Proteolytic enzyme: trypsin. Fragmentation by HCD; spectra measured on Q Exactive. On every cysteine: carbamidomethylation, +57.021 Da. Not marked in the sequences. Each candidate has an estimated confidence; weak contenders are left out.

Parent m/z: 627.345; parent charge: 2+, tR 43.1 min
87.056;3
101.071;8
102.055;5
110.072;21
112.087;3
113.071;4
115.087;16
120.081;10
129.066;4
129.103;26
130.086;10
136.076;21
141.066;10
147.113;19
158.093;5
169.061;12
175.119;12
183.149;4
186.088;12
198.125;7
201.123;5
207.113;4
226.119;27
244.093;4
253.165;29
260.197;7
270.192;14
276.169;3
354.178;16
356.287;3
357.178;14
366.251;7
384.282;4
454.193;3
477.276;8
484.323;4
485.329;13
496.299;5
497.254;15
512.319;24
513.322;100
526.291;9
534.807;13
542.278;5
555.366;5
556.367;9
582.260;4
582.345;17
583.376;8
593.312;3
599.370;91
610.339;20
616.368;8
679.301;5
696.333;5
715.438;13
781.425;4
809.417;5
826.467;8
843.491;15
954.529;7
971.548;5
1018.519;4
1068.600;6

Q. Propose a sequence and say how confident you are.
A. ANPQQVNELLK (confidence 0.99)

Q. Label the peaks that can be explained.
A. N immonium = 87.06, Q immonium = 101.07, E immonium = 102.06, y(1)-H2O = 129.10, y(1)-NH3 = 130.09, y(1) = 147.11, a(2) = 158.09, b(2)-NH3 = 169.06, b(2) = 186.09, y(2) = 260.20, int PQQ = 354.18, int NEL = 357.18, y(8)-H2O²⁺ = 477.28, y(4)-H2O = 484.32, y(9)-NH3²⁺ = 526.29, y(9)²⁺ = 534.81, y(5) = 616.37, int PQQVNE = 696.33, y(6) = 715.44, y(7)-NH3 = 826.47, y(7) = 843.49, y(8)-NH3 = 954.53, y(8) = 971.55, y(9) = 1068.60

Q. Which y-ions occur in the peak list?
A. y1, y2, y5, y6, y7, y8 and y9.

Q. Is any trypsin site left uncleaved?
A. The peptide contains none.